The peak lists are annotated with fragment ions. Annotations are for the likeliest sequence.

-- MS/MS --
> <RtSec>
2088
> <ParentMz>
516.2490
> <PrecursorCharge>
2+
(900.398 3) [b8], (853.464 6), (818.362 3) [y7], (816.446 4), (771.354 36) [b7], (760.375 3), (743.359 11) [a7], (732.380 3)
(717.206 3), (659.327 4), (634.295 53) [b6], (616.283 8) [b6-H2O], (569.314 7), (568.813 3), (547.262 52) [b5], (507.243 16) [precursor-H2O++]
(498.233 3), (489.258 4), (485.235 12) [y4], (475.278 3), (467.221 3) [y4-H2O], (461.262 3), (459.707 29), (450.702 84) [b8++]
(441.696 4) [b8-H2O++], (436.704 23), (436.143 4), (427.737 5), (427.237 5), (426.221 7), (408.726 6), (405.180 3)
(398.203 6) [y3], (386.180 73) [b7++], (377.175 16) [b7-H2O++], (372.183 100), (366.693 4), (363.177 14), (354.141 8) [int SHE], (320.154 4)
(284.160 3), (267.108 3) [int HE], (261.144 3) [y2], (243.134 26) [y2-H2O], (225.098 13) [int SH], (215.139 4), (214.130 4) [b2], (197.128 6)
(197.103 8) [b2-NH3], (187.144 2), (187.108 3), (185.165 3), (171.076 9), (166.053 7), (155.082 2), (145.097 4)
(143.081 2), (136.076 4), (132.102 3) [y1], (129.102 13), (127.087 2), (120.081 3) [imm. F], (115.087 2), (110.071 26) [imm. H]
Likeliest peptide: GRFADSHEL, probability 99%
Mods: none | Molecular formula: C44H66N14O15 | Error: +0.2 ppm | Share of listed intensity explained: 60% | Taxon: Homo sapiens | Measured neutral mass: 1030.483 Da | Residues whose order the peaks leave open: G1-R2, F3-D5

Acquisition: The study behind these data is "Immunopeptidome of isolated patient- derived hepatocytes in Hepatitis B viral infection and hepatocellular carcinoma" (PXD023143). The origin of the sample is Homo sapiens. Conditions of this sample: extract: HLA-I bound peptides (immunoprecipitation). Protease digestion: not performed. Measured on Orbitrap Fusion Lumos (HCD).